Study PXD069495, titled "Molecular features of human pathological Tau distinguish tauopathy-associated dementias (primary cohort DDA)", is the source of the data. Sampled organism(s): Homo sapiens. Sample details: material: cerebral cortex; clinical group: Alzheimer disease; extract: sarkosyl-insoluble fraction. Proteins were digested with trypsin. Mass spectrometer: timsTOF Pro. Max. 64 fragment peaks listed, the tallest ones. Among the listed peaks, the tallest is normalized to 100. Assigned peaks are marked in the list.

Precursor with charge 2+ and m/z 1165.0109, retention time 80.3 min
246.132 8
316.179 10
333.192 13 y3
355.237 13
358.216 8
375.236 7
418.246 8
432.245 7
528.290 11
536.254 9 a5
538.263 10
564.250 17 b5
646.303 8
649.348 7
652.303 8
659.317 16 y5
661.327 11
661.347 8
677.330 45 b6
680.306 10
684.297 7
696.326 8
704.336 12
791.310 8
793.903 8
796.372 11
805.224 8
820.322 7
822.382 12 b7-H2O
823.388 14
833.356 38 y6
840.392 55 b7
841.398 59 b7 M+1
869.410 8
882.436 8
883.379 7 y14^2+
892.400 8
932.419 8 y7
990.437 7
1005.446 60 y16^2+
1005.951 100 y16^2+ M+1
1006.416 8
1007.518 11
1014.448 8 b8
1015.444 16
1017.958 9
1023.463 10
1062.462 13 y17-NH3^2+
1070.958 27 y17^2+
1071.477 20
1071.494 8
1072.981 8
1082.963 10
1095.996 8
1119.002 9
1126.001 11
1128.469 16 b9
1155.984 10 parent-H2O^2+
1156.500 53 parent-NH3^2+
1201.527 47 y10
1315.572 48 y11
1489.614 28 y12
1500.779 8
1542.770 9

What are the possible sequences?
STMPFLYC[Propionamide]NPGDVC[Propionamide]YYASR (very strong, 99%)

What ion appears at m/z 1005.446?
Assignment for m/z 1005.446: y16^2+, i.e. the last 16 residues (PFLYCNPGDVCYYASR), charge 2+.